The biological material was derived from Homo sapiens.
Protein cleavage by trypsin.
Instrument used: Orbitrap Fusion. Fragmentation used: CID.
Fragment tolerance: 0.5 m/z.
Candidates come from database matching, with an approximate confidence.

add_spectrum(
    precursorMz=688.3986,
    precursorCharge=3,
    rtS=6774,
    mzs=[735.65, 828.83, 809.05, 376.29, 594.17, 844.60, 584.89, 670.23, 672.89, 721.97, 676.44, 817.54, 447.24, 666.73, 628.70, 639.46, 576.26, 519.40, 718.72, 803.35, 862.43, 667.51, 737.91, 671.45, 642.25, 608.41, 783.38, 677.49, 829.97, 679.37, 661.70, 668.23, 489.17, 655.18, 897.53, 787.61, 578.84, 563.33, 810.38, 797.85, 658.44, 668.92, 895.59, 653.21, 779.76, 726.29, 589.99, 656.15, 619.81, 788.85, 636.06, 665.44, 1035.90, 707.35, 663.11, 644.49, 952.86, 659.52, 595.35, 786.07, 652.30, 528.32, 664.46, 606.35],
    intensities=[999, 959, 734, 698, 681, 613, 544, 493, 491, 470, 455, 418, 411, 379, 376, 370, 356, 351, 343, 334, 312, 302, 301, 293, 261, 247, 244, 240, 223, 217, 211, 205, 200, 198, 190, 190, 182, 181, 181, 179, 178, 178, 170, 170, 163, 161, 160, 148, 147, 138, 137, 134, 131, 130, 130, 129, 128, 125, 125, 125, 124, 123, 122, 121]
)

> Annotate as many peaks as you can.
376.29  y1 +K[+229.1629]
447.24  y2 +A
594.17  y3 +F
895.59  y6 +SDV
668.92  y10 2+
897.53  b6
528.32  b8 2+ +TG
584.89  b9 2+ +I
628.70  b10 2+ +S
735.65  b12 2+ +DV
809.05  b13 2+ +F
844.60  b14 2+ +A
595.35  y3 M+1

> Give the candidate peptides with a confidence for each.
[+229.1629]-SAPELK[+42.0106]TGISDVFAK[+229.1629] [99%]

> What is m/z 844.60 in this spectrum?
m/z 844.60 is due to b14 2+, that is, the first 14 residues (SAPELKTGISDVFA), charge 2+.

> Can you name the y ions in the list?
y1, y2, y3, y6 and y10.

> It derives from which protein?
Nucleolin (NCL, P19338), residues 319 to 333.

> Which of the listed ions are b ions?
b6, b8, b9, b10, b12, b13 and b14.